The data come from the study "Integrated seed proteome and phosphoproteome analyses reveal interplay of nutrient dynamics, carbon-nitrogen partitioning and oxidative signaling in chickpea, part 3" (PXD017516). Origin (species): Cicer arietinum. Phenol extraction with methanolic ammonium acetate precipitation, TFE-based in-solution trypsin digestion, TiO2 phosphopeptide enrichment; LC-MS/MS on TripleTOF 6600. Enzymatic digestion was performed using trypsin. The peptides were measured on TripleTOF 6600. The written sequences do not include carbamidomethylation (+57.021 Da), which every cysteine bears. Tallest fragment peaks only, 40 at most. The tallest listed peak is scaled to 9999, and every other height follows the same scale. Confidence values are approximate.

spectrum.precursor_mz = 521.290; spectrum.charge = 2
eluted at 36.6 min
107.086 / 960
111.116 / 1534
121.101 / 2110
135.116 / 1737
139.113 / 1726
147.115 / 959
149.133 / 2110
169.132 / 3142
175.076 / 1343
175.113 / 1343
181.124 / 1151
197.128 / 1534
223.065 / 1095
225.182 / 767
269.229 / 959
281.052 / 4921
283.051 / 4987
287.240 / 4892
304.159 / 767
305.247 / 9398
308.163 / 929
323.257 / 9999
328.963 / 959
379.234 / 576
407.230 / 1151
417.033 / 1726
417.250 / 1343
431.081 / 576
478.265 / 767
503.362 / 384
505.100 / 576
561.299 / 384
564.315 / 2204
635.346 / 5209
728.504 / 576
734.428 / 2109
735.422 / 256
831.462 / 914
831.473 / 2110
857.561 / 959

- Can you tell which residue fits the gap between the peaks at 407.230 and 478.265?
  A residue mass of 71.037, that of alanine (A), matches the observed gap of 71.035.

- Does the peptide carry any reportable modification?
  Yes. What should be reported: cyclisation to pyroglutamate on the N-terminus.

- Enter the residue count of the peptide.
  9 residues.

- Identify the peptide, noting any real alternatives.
  [Gln->pyro-Glu]-QVPVAFLER 99%

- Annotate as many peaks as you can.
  {"635.346": "y5", "564.315": "y4", "831.473": "y7", "734.428": "y6", "417.250": "y3", "407.230": "b4", "308.163": "b3", "304.159": "y2", "478.265": "b5", "379.234": "a4"}

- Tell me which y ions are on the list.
  y2, y3, y4, y5, y6 and y7.

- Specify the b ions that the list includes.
  b3, b4 and b5.

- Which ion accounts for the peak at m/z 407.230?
  m/z 407.230 is labelled b4, which refers to the first 4 residues (QVPV), charge 1+.

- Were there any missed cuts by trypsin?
  It has none.